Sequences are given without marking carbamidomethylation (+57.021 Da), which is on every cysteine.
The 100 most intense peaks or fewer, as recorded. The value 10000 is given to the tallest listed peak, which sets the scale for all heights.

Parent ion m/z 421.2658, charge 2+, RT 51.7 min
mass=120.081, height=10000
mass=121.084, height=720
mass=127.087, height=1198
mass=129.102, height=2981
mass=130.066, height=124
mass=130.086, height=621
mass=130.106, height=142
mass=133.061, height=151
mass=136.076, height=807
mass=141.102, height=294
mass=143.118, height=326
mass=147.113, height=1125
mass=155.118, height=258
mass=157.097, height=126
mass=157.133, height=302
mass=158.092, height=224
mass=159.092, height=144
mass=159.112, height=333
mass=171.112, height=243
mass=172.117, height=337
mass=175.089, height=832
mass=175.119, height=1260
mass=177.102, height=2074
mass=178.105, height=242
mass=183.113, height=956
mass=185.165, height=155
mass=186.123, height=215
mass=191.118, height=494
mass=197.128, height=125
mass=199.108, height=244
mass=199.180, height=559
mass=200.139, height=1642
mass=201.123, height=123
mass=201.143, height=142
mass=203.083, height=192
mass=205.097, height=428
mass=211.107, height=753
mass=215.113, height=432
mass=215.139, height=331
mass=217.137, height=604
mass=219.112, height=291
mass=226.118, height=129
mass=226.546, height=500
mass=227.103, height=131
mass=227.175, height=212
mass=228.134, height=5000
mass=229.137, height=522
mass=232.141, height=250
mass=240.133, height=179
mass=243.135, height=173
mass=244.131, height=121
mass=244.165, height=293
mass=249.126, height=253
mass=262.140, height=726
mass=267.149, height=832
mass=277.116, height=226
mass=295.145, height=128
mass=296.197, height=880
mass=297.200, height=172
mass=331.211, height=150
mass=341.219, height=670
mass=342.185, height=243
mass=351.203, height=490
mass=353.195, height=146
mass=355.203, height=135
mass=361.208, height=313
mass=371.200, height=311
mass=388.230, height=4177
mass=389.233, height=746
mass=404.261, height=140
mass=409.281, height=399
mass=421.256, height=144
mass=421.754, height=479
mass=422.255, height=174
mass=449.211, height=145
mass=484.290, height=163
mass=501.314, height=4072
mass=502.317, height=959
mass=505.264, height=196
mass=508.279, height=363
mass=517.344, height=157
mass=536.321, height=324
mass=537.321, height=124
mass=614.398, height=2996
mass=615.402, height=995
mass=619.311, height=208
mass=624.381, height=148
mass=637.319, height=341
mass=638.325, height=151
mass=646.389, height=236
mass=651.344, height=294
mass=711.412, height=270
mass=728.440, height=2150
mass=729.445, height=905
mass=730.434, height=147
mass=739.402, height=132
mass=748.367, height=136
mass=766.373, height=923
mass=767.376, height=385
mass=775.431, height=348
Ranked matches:
1. INIIGVGR (confidence 0.99)
Formula: C37H68N12O10; Precursor error: -1.3 ppm; Share of listed intensity explained: 42%; Cleavages seen: 7 of 7; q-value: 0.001; From protein: DUF2520 domain-containing protein (Ferpe_1613, H9UDS9); Protein's organism: Fervidobacterium pennivorans; Precursor neutral mass: 840.517 Da; Order not fixed by the main ion series: none
Ions assigned: 158.092 -> y1-NH3; 175.119 -> y1; 200.139 -> a2; 201.143 -> a2 iso1; 211.107 -> b2-NH3; 215.113 -> y2-NH3; 228.134 -> b2; 229.137 -> b2 iso1; 232.141 -> y2; 331.211 -> y3; 341.219 -> b3; 371.200 -> y4-NH3; 388.230 -> y4; 389.233 -> y4 iso1; 484.290 -> y5-NH3; 501.314 -> y5; 502.317 -> y5 iso1; 614.398 -> y6; 615.402 -> y6 iso1; 711.412 -> y7-NH3; 728.440 -> y7; 729.445 -> y7 iso1
Probably mixed in: FFAMDDGKGFK, 3+, precursor 421.53. Ions: 147.113 -> y1; 295.145 -> b2; 351.203 -> y3; 536.321 -> y5; 651.344 -> y6; 766.373 -> y7

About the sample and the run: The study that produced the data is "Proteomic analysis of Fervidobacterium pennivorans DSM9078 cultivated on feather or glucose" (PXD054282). This sample is of Fervidobacterium pennivorans DSM 9078 origin. Cleaved with trypsin. What were the spectra measured on? Orbitrap Exploris 480.